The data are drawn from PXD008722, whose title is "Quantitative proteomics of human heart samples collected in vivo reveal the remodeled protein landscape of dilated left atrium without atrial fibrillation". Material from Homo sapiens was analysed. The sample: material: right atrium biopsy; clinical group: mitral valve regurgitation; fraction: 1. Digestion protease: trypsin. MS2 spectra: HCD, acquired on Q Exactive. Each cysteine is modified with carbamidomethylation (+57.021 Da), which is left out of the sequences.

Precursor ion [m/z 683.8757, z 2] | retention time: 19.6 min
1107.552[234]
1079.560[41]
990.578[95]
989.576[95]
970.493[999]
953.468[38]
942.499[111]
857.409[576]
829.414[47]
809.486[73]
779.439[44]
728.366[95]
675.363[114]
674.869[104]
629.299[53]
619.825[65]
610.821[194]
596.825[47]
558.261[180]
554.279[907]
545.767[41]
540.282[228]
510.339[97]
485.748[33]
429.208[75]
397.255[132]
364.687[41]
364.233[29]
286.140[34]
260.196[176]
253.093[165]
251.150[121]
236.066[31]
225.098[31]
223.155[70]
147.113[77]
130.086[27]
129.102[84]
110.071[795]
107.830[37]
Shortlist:
  RTANDAVELHIK	firm
Elemental formula: C58H99N19O19
Calculated monoisotopic mass: 1365.7365 Da
Precursor error: +0.3 ppm
Share of listed intensity explained: 87%
Bond coverage: 7 of 11
Precursor neutral mass: 1365.737 Da
Order taken from the database: R1-D5
Labelled peaks: 970.493 (b9), 554.279 (b10²⁺), 110.071 (H immonium), 857.409 (b8), 1107.552 (b10), 610.821 (b11²⁺), 558.261 (b5), 260.196 (y2), 397.255 (y3), 251.150 (int(LH)), 675.363 (p-NH3²⁺), 942.499 (a9), 674.869 (p-H2O²⁺), 510.339 (y4), 728.366 (b7), 129.102 (y1-H2O), 147.113 (y1), 429.208 (b8²⁺), 809.486 (y7), 223.155 (int(LH-CO)), 629.299 (b6), 829.414 (a8), 545.767 (b10-NH3²⁺), 364.687 (b7²⁺), 1079.560 (a10), 953.468 (b9-NH3), 286.140 (int(DAV)), 485.748 (b9²⁺), 364.233 (int(LHI)), 130.086 (y1-NH3)